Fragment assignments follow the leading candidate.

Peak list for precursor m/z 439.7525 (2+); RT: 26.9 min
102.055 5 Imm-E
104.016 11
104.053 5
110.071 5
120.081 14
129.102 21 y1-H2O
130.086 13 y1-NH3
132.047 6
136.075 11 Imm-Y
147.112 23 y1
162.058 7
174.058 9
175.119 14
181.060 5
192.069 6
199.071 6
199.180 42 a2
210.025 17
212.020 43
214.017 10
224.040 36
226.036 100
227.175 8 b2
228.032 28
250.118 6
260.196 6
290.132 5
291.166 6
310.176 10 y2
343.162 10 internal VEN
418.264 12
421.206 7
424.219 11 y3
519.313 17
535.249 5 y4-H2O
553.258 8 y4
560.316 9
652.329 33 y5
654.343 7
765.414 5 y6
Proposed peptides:
1. LIVENYK	confident, 99%
Mods: none; Formula: C41H67N9O12; Theoretical neutral mass: 877.4909 Da; Precursor error: -0.5 ppm; Cleavages seen: 6 of 6; Observed mass: 877.490 Da; Order not fixed by the main ion series: none

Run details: The peptides result from digestion with trypsin. Spectra were acquired on Q Exactive HF.